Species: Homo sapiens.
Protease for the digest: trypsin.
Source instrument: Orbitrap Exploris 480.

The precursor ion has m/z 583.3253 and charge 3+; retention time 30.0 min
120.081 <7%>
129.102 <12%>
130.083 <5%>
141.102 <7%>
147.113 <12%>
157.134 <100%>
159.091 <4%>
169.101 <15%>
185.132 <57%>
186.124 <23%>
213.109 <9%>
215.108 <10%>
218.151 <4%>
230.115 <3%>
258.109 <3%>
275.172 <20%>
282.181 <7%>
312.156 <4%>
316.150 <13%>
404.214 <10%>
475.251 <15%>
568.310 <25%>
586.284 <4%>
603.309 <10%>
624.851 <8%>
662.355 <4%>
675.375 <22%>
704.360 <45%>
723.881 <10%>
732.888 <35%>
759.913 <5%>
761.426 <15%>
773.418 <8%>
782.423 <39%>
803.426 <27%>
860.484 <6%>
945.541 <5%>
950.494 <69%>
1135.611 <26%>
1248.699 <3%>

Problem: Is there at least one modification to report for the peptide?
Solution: Yes (carbamidomethylation on K7).

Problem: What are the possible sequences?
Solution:
  ALVDTLK(+57.02)FVTQAEGAK (90%)

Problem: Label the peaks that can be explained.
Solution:
imm(F): 120.081
y1-H2O: 129.102
y1: 147.113
a2: 157.134
y2: 218.151
int. TQ: 230.115
int. AEG: 258.109
y3: 275.172
int. VDT: 316.150
y4: 404.214
y5: 475.251
y10 2+: 568.310
y6-NH3: 586.284
y6: 603.309
y11 2+: 624.851
y12 2+: 675.375
y7: 704.360
y13-H2O 2+: 723.881
y13 2+: 732.888
y14-H2O 2+: 773.418
y14 2+: 782.423
y8: 803.426
b8: 945.541
y9: 950.494
y10: 1135.611
y11: 1248.699